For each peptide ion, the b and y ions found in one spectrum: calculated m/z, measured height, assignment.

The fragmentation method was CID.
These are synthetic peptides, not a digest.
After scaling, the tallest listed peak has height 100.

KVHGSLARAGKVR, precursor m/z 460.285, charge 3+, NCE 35
175.119   2 y_1 | 183.118   3 b_3++ | 228.171   3 b_2 | 230.156   1 y_4++ | 265.674   1 y_5++
274.187   1 y_2 | 311.687   1 b_6++ | 343.725   1 y_6++ | 347.206   4 b_7++ | 365.230   5 b_3
379.243   11 y_7++ | 402.282   1 y_3 | 422.251   1 b_4 | 425.256   2 b_8++ | 435.785   2 y_8++
460.775   1 b_9++ | 479.301   6 y_9++ | 489.286   1 b_10++ | 507.812   47 y_10++ | 530.341   3 y_5
553.333   1 b_11++ | 576.341   100 y_11++ | 602.867   3 b_12++ | 622.367   1 b_6 | 625.876   48 y_12++
686.442   1 y_6 | 693.404   1 b_7 | 977.564   1 b_10

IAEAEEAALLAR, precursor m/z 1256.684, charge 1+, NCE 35
359.240   1 y_3 | 385.208   1 b_4 | 472.324   5 y_4 | 514.251   2 b_5 | 543.361   5 y_5
614.398   42 y_6 | 643.293   3 b_6 | 714.330   9 b_7 | 743.441   44 y_7 | 785.368   25 b_8
872.484   4 y_8 | 898.452   19 b_9 | 943.521   100 y_9 | 1011.536   6 b_10 | 1072.563   12 y_10
1082.573   2 b_11 | 1143.600   5 y_11

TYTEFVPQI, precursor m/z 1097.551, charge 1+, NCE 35
357.213   67 y_3 | 366.166   1 b_3 | 456.282   10 y_4 | 495.209   3 b_4 | 603.350   4 y_5
642.277   9 b_5 | 732.393   1 y_6 | 741.345   100 b_6 | 833.440   3 y_7 | 838.398   2 b_7
966.457   11 b_8 | 996.504   1 y_8

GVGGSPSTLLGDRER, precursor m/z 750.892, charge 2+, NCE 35
214.119   1 b_3 | 271.140   2 b_4 | 304.162   35 y_2 | 358.172   8 b_5 | 429.743   7 y_7++
455.225   4 b_6 | 460.263   100 y_3 | 480.267   5 y_8++ | 523.783   7 y_9++ | 542.257   7 b_7
572.309   89 y_10++ | 575.290   7 y_4 | 599.315   9 b_13++ | 615.826   78 y_11++ | 632.311   10 y_5
643.305   8 b_8 | 644.336   24 y_12++ | 663.836   11 b_14++ | 672.847   57 y_13++ | 722.381   32 y_14++
745.395   1 y_6 | 756.389   4 b_9 | 858.479   9 y_7 | 869.473   12 b_10 | 926.494   44 b_11
959.527   5 y_8 | 1041.521   63 b_12 | 1046.559   5 y_9 | 1143.612   8 y_10 | 1197.622   15 b_13
1230.644   3 y_11 | 1287.665   1 y_12 | 1326.665   79 b_14 | 1344.687   29 y_13

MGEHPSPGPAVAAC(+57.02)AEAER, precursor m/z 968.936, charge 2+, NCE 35
304.162   1 y_2 | 318.112   1 b_3 | 375.199   2 y_3 | 455.171   20 b_4 | 504.241   1 y_4
524.248   1 y_10++ | 530.748   1 b_11++ | 552.224   2 b_5 | 572.774   1 y_11++ | 575.278   2 y_5
601.285   1 y_12++ | 601.785   1 b_13++ | 639.255   15 b_6 | 649.812   14 y_13++ | 693.328   3 y_14++
717.319   1 b_15++ | 735.309   4 y_6 | 736.308   2 b_7 | 741.854   14 y_15++ | 781.840   1 b_16++
793.330   3 b_8 | 806.346   7 y_7 | 810.383   10 y_16++ | 817.359   1 b_17++ | 874.905   1 y_17++
877.383   16 y_8 | 881.880   1 b_18++ | 890.383   1 b_9 | 903.415   3 y_18++ | 961.420   1 b_10
976.452   4 y_9 | 1047.489   1 y_10 | 1060.488   7 b_11 | 1131.525   4 b_12 | 1144.542   10 y_11
1201.563   8 y_12 | 1202.562   4 b_13 | 1298.616   67 y_13 | 1362.593   2 b_14 | 1385.648   16 y_14
1433.630   1 b_15 | 1482.701   100 y_15 | 1562.673   6 b_16 | 1619.760   1 y_16 | 1633.710   1 b_17
1762.752   5 b_18